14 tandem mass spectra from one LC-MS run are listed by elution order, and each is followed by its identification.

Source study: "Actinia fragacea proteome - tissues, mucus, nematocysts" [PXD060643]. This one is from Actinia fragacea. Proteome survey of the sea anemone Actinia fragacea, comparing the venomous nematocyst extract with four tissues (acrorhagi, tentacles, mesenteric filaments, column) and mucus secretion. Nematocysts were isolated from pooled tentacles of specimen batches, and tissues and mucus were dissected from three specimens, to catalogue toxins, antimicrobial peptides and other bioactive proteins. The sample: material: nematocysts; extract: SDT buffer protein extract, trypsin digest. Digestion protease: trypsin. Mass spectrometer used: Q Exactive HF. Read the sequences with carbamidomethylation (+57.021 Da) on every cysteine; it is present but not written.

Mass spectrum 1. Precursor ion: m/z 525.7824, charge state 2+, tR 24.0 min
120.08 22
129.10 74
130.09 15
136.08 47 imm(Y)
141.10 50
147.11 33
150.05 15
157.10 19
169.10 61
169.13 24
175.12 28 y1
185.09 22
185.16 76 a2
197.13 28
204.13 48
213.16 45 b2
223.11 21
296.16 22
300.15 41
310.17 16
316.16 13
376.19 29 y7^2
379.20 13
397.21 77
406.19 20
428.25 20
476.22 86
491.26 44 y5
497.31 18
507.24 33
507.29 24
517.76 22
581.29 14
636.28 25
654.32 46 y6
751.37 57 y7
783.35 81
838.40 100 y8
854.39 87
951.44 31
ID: IVSPYGTASR - confident
Monoisotopic mass: 1049.5506 Da; Precursor mass error: -0.3 ppm; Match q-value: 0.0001; Protein match: Ras-related protein Rab-22A-like (LOC116303916, A0A6P8IR32); Protein positions: 179-188; Observed mass: 1049.550 Da
Probable co-eluting peptide: VPAFETSDGK, charge 2, m/z 525.76; its peaks: 147.11 [y1]; 197.13 [b2]; 204.13 [y2]; 406.19 [y4]; 507.24 [y5]; 636.28 [y6]; 783.35 [y7]; 854.39 [y8]; 951.44 [y9]

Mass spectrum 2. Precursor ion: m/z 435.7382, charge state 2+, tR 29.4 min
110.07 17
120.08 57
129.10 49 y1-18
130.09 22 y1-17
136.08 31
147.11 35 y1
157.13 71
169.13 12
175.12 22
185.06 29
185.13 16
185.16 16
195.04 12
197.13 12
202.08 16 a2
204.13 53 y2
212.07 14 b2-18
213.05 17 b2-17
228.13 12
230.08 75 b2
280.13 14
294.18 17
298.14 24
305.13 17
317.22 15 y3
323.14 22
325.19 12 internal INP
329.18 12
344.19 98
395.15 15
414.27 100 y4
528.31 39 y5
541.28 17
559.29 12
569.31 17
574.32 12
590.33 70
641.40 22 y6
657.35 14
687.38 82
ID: DNINPLGK - confident
Monoisotopic mass: 869.4607 Da; Precursor mass error: +1.3 ppm; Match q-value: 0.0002; Protein match: aldehyde dehydrogenase (NAD(+)) (LOC116299278, A0A6P8I715); Protein positions: 126-133; Observed mass: 869.462 Da

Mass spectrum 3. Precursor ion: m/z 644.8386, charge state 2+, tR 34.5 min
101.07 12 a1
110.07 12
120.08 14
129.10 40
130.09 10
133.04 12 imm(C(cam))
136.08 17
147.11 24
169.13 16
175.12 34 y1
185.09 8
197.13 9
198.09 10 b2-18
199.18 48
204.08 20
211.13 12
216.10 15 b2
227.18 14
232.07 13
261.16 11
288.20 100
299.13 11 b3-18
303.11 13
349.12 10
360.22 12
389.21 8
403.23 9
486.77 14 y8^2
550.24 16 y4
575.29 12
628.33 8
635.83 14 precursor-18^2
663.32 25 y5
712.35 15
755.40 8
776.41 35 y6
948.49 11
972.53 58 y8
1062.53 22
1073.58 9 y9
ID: QSTPVLLQCSR - confident
Monoisotopic mass: 1287.6605 Da; Precursor mass error: +1.6 ppm; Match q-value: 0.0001; Protein match: EIF-2-alpha kinase activator GCN1-like (LOC116287287, A0A6P8H2I4); Protein positions: 222-232; Observed mass: 1287.663 Da

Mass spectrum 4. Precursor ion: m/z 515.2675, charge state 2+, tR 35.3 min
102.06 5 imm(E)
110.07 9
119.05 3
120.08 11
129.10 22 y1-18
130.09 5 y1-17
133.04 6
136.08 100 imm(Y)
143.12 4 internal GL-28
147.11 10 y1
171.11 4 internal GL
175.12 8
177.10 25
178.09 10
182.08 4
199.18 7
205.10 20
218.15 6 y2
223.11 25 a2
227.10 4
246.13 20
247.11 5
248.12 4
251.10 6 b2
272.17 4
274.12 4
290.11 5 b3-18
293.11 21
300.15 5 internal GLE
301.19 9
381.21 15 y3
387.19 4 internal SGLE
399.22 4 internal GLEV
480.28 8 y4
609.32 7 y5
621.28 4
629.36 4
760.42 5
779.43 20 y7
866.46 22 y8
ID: YSGLEVYAK - confident
Monoisotopic mass: 1028.5179 Da; Precursor mass error: +2.5 ppm; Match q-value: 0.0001; Protein match: Uncharacterized protein LOC116308282 isoform X1 (LOC116308282, A0A6P8J9W9); Protein positions: 937-945; Observed mass: 1028.520 Da

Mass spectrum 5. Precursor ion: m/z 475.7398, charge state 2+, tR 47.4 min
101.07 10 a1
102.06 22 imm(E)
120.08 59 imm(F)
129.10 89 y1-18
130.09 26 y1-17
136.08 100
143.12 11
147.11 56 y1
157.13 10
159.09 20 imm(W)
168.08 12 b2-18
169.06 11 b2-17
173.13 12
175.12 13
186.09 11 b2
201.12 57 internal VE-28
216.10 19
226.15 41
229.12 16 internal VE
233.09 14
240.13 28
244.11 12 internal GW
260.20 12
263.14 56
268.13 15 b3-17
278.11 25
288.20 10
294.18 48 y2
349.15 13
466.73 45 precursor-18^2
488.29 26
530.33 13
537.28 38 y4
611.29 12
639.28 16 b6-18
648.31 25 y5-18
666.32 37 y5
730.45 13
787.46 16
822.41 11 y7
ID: QGVEGWFK - confident
Monoisotopic mass: 949.4658 Da; Precursor mass error: -0.8 ppm; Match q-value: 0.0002; Protein match: Protein kinase C (LOC116297255, A0A6P8I1B0); Protein positions: 267-274; Observed mass: 949.465 Da

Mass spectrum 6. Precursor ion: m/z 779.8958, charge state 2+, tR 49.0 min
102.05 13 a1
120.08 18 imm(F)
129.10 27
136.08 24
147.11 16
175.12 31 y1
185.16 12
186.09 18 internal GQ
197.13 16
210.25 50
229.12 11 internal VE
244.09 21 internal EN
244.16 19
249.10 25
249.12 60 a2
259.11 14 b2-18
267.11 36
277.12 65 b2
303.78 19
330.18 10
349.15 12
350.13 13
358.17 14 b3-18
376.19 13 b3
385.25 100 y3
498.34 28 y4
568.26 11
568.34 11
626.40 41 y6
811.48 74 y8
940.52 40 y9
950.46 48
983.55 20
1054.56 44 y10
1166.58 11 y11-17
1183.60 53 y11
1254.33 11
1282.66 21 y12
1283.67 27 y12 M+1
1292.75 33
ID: EFVENEGQGALPLR - confident
Monoisotopic mass: 1557.7787 Da; Precursor mass error: -1.1 ppm; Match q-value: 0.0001; Protein match: NEDD8-activating enzyme E1 regulatory subunit (LOC116294756, A0A6P8HRZ2); Protein positions: 313-326; Observed mass: 1557.777 Da

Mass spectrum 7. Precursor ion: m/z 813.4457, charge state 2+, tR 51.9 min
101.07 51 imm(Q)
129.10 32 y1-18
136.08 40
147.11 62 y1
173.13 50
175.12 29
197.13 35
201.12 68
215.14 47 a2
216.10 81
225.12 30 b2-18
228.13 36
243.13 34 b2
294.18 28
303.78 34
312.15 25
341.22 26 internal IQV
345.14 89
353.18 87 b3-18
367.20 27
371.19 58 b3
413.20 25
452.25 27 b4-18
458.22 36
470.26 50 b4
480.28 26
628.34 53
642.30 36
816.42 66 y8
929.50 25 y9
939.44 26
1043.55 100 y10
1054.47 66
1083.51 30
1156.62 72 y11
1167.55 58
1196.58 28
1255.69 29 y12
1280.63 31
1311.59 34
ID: EIQVINLGQSSNPVK - confident
Monoisotopic mass: 1624.8784 Da; Precursor mass error: -1.0 ppm; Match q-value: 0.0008; Protein match: non-specific serine/threonine protein kinase (LOC116296561, A0A6P8HYS1); Protein positions: 1858-1872; Observed mass: 1624.877 Da
Probable co-eluting peptide: TNELIDNEESSVFK, charge 2, m/z 812.89; its peaks: 216.10 [b2]; 294.18 [y2]; 345.14 [b3]; 458.22 [b4]; 480.28 [y4]; 939.44 [y8]; 1054.47 [y9]; 1167.55 [y10]; 1280.63 [y11]

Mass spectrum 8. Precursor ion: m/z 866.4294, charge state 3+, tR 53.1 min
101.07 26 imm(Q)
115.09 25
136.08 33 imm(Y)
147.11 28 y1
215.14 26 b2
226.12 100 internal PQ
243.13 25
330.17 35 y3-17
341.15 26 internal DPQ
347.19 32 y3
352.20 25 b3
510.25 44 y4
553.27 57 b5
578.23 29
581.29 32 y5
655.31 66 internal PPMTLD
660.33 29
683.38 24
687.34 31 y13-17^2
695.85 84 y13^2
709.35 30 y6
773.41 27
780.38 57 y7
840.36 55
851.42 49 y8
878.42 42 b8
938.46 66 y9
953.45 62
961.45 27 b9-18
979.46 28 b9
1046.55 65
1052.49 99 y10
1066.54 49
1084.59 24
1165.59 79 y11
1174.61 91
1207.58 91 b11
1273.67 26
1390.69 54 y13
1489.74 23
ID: TIHNSPPMTLDPQLNSAAQAYAEK - confident
Monoisotopic mass: 2596.2592 Da; Precursor mass error: +2.8 ppm; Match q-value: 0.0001; Protein match: Secreted protein PRY1-like (LOC116302439, A0A6P8IMI0); Protein positions: 392-415; Observed mass: 2596.266 Da

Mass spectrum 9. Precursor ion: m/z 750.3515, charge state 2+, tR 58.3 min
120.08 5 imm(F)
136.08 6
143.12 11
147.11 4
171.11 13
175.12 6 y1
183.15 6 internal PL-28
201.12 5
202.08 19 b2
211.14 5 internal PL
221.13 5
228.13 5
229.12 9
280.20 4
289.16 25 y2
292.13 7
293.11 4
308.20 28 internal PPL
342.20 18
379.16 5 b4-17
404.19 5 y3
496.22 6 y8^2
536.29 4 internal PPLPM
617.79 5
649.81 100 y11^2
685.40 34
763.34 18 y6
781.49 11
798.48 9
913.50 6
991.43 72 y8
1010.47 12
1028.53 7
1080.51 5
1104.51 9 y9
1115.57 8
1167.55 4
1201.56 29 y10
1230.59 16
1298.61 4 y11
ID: SNPPLPMPFDDNR - confident
Monoisotopic mass: 1498.6875 Da; Precursor mass error: +0.7 ppm; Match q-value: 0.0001; Protein match: NADH dehydrogenase [ubiquinone] 1 beta subcomplex subunit 8, mitochondrial-like (LOC116288201, A0A6P8HE19); Protein positions: 40-52; Observed mass: 1498.688 Da

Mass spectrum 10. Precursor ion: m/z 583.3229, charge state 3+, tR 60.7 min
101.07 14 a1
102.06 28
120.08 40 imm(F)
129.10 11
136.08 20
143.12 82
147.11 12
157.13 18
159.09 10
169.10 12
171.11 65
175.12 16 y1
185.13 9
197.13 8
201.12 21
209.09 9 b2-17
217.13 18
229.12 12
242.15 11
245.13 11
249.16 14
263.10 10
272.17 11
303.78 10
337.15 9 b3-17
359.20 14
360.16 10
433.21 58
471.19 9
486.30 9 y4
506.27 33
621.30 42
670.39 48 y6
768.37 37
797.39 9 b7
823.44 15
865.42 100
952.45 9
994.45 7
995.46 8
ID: QPQFPAQPAIPSPLTR - probable
Monoisotopic mass: 1746.9417 Da; Precursor mass error: +3.0 ppm; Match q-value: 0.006; Protein match: ELAV-like protein 1-B (LOC116299148, A0A6P8IDN6); Protein positions: 206-221; Observed mass: 1746.947 Da
Probable co-eluting peptide: GLEPFDFSPR, charge 2, m/z 582.79; its peaks: 171.11 [b2]; 272.17 [y2]; 359.20 [y3]; 506.27 [y4]; 621.30 [y5]; 768.37 [y6]; 865.42 [y7]

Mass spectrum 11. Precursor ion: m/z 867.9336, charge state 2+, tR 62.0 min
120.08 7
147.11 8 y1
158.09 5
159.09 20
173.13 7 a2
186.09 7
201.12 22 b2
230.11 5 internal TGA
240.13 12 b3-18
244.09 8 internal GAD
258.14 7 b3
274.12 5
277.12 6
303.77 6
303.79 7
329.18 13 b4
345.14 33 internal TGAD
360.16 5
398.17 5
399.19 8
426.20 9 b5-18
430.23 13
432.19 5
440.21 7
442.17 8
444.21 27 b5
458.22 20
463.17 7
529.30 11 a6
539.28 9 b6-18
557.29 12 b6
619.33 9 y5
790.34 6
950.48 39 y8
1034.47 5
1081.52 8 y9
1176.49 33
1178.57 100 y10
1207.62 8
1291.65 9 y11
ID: VTGADIPMPYATELEK - confident
Monoisotopic mass: 1733.8546 Da; Precursor mass error: -1.1 ppm; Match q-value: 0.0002; Observed mass: 1733.853 Da

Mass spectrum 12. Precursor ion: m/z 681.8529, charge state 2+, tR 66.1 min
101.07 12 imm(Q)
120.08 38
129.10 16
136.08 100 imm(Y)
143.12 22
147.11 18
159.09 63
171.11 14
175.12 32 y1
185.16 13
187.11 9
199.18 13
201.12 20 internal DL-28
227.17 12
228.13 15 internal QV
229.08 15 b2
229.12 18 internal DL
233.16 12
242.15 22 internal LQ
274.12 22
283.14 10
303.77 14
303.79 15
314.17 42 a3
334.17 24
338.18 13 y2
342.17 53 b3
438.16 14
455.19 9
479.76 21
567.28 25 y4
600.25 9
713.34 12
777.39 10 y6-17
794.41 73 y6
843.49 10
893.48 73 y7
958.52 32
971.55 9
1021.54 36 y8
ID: (+42.01)-ADLQVNLTQYR - confident
Monoisotopic mass: 1361.6939 Da; Precursor mass error: -2.0 ppm; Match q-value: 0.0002; Protein match: Survival of motor neuron-related-splicing factor 30 (LOC116298160, A0A6P8I3I0); Protein positions: 2-12; Observed mass: 1361.691 Da

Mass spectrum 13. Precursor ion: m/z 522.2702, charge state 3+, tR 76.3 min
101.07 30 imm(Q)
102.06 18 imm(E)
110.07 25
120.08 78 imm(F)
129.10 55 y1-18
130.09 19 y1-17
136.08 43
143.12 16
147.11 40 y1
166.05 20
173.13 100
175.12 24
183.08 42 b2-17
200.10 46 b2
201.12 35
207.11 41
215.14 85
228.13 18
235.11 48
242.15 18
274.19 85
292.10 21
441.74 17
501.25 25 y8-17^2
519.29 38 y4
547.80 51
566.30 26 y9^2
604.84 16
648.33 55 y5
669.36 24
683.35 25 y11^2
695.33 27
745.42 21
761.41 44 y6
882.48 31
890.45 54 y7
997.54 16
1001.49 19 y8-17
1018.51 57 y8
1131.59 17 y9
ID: AQSFIQELESERK - confident
Monoisotopic mass: 1563.7893 Da; Precursor mass error: -0.3 ppm; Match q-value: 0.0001; Protein match: Gelsolin-like protein 1 isoform X1 (LOC116300252, A0A6P8IE70); Protein positions: 221-233; Observed mass: 1563.789 Da

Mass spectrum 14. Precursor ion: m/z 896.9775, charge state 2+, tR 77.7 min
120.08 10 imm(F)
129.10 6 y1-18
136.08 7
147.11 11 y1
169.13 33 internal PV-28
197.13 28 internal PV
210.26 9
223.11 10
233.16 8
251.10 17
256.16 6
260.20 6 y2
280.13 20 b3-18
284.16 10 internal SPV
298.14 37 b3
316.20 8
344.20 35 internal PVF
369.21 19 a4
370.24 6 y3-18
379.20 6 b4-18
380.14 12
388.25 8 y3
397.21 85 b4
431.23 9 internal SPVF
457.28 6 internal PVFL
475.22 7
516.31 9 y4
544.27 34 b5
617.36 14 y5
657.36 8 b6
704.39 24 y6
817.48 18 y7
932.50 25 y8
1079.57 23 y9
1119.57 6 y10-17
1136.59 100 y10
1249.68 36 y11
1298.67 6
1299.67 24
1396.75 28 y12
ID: (+42.01)-ASPVFLGFDLSTQQLK - confident
Monoisotopic mass: 1791.9407 Da; Precursor mass error: -0.1 ppm; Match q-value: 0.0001; Protein match: Xylulose kinase (LOC116305572, A0A6P8IWF1); Protein positions: 2-17; Observed mass: 1791.940 Da